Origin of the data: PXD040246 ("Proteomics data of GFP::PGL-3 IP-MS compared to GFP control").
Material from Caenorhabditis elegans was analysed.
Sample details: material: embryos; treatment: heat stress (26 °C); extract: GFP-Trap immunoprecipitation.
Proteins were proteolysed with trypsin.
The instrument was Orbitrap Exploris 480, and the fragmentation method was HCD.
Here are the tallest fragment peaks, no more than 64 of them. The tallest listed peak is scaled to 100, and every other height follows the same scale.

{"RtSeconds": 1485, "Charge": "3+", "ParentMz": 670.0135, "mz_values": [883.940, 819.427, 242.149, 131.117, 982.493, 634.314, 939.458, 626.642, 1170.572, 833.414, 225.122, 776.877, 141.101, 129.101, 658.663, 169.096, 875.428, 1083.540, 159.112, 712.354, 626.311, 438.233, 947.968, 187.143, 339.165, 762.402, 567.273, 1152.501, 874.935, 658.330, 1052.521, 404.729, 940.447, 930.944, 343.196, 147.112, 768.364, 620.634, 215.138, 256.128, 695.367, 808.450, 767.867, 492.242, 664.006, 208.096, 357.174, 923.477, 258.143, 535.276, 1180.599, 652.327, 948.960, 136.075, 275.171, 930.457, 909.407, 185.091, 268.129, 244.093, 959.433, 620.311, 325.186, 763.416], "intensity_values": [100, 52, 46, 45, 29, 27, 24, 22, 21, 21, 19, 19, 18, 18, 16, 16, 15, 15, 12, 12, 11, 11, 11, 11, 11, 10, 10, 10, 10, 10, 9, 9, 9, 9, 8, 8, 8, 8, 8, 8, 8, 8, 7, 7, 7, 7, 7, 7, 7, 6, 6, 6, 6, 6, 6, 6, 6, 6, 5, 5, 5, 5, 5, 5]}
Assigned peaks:
m/z 147.11: y1
m/z 275.17: y2
m/z 438.23: y3
m/z 567.27: y4
m/z 695.37: y5
m/z 808.45: y6
m/z 404.73: y6++
m/z 923.48: y7
m/z 1052.52: y8
m/z 712.35: y11++
m/z 776.88: y12++
m/z 833.41: y13++
m/z 883.94: y14++
m/z 947.97: y15++
m/z 242.15: b2
m/z 343.20: b3
m/z 129.10: y1-H2O
m/z 258.14: y2-NH3
m/z 767.87: y12-H2O++
m/z 768.36: y12-NH3++
m/z 874.94: y14-H2O++
m/z 875.43: y14-NH3++
m/z 939.46: y15-NH3++
m/z 225.12: b2-NH3
m/z 325.19: b3-H2O
m/z 664.01: precursor-H2O+++
m/z 187.14: TL-CO internal
m/z 215.14: TL internal
m/z 244.09: EN internal
m/z 339.17: LEN-H2O internal
m/z 357.17: LEN internal
m/z 136.08: imm Y
Best match: LQTLENEKEDLKEYQK
Match confidence: 99%
Other contenders: nothing close
Modifications: none; Elemental formula: C87H142N22O32; Matched intensity: 52%; Cleavages seen: 13 of 15; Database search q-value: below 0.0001; Taxon: Caenorhabditis elegans; Precursor neutral mass: 2007.019 Da; Order not fixed by the main ion series: N6-K8